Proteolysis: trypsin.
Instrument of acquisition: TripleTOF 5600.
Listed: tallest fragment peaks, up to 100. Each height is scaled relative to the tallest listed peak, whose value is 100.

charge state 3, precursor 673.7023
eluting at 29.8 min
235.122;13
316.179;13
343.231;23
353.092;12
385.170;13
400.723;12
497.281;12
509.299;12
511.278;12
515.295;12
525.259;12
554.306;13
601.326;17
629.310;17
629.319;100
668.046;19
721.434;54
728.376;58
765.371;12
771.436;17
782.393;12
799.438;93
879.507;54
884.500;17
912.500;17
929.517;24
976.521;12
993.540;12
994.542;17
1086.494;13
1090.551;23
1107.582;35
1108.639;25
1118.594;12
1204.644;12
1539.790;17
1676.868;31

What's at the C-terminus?
That is lysine (K).

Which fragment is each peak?
629.32 b5
799.44 b7
728.38 b6
721.43 y6
879.51 y8
1107.58 y10
1676.87 b15
343.23 y3
1090.55 y10-17
601.33 a5
912.50 b8
1539.79 b14
385.17 b3-17
554.31 y10(2+)
497.28 y9(2+)
782.39 b7-17
976.52 y9-17
993.54 y9

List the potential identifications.
1. RNMINVALNNGTLQHPVK, 99%

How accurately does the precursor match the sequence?
The mass error is +0.4 ppm, as the calculated m/z is 673.7021.

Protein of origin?
Small ribosomal subunit protein uS5 (rpsE, P0A7W3, Escherichia coli), residues 69 to 86.